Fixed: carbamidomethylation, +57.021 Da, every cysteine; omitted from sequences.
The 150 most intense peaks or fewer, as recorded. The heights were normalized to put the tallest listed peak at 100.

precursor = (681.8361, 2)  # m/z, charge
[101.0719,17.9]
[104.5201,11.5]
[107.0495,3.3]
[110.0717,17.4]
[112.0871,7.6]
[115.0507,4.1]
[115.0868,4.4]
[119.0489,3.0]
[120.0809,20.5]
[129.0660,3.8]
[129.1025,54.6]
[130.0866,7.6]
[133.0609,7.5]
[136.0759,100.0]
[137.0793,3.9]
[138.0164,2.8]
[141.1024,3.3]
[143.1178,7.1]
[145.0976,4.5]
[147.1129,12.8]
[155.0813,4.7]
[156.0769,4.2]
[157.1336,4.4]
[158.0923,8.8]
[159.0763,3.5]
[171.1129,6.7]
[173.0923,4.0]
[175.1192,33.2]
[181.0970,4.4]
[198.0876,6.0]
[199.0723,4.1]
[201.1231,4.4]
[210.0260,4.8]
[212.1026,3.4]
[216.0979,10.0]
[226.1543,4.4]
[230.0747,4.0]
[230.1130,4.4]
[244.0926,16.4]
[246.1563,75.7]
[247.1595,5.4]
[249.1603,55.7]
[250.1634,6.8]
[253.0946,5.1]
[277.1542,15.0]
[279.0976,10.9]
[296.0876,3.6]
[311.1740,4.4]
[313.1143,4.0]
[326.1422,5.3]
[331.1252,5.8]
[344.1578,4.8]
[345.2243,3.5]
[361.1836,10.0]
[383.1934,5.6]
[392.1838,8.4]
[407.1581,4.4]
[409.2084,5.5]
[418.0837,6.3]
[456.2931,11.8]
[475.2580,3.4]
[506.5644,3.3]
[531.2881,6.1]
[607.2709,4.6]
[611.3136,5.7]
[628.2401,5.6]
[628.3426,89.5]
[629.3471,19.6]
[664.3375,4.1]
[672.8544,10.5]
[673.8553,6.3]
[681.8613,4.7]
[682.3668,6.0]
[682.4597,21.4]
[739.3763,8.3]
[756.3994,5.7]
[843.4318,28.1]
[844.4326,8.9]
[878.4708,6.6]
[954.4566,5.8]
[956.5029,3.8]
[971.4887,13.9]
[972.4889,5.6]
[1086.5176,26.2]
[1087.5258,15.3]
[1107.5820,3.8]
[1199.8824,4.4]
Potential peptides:
1. LYDQSQPGLDAR (confidence 99%)
Modified residues: none
Formula: C58H91N17O21
Error: +0.1 ppm
Explained intensity: 67%
Backbone bonds with an ion: 9 of 11
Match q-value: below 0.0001
Protein's organism: Bordetella bronchiseptica
Neutral mass: 1361.658 Da
Stretches of unproven order: L1-Y2, G8-L9
Assignments:
| m/z | ion |
|---|---|
| 175.1192 | y(1) |
| 246.1563 | y(2) |
| 361.1836 | y(3) |
| 531.2881 | y(5) |
| 628.3426 | y(6) |
| 756.3994 | y(7) |
| 843.4318 | y(8) |
| 971.4887 | y(9) |
| 1086.5176 | y(10) |
| 277.1542 | b(2) |
| 392.1838 | b(3) |
| 607.2709 | b(5) |
| 158.0923 | y(1)-NH3 |
| 344.1578 | y(3)-NH3 |
| 611.3136 | y(6)-NH3 |
| 739.3763 | y(7)-NH3 |
| 954.4566 | y(9)-NH3 |
| 249.1603 | a(2) |
| 143.1178 | internal GL-CO |
| 155.0813 | internal PG |
| 171.1129 | internal GL |
| 198.0876 | internal QS-H2O |
| 216.0979 | internal QS |
| 244.0926 | internal DQ |
| 279.0976 | internal YD |
| 313.1143 | internal DQS-H2O |
| 331.1252 | internal DQS |
| 383.1934 | internal PGLD |
| 407.1581 | internal YDQ |
| 101.0719 | immonium Q |
| 112.0871 | immonium R-NH3 |
| 136.0759 | immonium Y |
| 137.0793 | immonium Y 13C |
| 247.1595 | y(2) 13C |
| 250.1634 | a(2) 13C |
| 629.3471 | y(6) 13C |
| 844.4326 | y(8) 13C |
| 972.4889 | y(9) 13C |
| 1087.5258 | y(10) 13C |

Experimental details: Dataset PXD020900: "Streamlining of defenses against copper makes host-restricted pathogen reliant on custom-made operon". Species sampled: Bordetella bronchiseptica. The sample: material: cells; medium: Stainer-Scholte medium. Protease: trypsin. Data acquired on Q Exactive.